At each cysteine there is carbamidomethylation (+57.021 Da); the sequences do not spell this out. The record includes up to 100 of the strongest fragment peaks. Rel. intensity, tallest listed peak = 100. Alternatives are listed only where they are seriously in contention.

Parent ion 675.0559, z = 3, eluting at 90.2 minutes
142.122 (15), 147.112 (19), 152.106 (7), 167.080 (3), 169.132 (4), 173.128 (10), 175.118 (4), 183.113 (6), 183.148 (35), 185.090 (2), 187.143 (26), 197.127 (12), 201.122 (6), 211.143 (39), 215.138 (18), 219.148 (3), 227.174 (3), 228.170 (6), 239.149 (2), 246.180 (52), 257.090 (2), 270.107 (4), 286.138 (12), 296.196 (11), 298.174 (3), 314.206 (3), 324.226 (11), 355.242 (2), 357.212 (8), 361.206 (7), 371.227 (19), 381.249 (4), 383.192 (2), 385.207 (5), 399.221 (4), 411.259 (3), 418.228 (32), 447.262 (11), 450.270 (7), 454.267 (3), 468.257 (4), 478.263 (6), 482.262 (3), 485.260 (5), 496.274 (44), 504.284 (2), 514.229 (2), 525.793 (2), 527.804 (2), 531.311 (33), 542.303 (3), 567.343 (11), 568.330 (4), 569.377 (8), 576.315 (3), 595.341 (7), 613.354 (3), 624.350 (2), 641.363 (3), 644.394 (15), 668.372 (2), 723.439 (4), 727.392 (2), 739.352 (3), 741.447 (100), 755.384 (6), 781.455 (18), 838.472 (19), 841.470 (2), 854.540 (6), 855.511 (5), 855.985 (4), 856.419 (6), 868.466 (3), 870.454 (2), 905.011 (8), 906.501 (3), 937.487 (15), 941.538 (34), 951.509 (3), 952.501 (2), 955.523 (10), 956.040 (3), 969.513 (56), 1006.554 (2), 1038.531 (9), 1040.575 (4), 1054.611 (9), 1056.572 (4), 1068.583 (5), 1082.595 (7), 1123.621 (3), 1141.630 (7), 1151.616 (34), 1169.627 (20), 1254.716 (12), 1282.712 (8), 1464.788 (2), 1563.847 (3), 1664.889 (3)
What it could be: {"LTVVRPDGMISLPLIGDVK": "99%"}
Modifications: none; Monoisotopic mass: 2022.1547 Da; Precursor error: -4.4 ppm; Explained intensity: 74%; Backbone bonds with an ion: 15 of 18; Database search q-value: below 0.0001; From protein: Uncharacterized protein (NITMOv2_3415, A0A0K2GGR2); Protein positions: 74-92; Taxon: Nitrospira moscoviensis; Measured neutral mass: 2022.146 Da; Order not fixed by the main ion series: L1-T2, V4-R5, P6-D7
Peak annotations: y1 (147.11), y2 (246.18), y3 (361.21), y4 (418.23), y5 (531.31), y6 (644.39), y7 (741.45), y7++ (371.23), y17++ (905.01), b2 (215.14), b3 (314.21), b5 (569.38), b7 (781.46), b8 (838.47), b9 (969.51), b9++ (485.26), b10 (1082.60), b11 (1169.63), b12 (1282.71), y2-H2O (228.17), y7-H2O (723.44), b2-H2O (197.13), b3-H2O (296.20), b9-H2O (951.51), b11-H2O (1151.62), b11-H2O++ (576.32), a2 (187.14), a11 (1141.63), a12 (1254.72), internal TV-CO (173.13), internal TV-H2O (183.11), internal LP-CO (183.15), internal TV (201.12), internal LP (211.14), internal LI (227.17), internal PDG (270.11), internal IGD (286.14), internal SLP (298.17), internal LPL (324.23), internal VVR (355.24), internal PLIG (381.25), internal IGDV (385.21), internal LIGD (399.22), internal ISLP (411.26), internal VRPD (468.26), internal PLIGD (496.27), internal PDGMI (514.23), internal PLIGDV (595.34)

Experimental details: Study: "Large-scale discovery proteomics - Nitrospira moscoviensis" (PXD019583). The material is from Nitrospira moscoviensis. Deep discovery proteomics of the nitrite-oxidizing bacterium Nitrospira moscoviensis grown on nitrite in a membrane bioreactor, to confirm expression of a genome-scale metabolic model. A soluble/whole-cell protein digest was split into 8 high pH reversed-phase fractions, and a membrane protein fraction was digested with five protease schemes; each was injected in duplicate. The sample: run type: fraction series; strain: M-1; genome: NZ_CP011801.1; material: cells; medium: NOB mineral salts medium with nitrite; setting: membrane bioreactor, steady state; extract: soluble protein fraction, high pH reversed-phase fractionated; fraction: high pH fraction 8. Digestion enzyme: trypsin. Instrument = Q Exactive.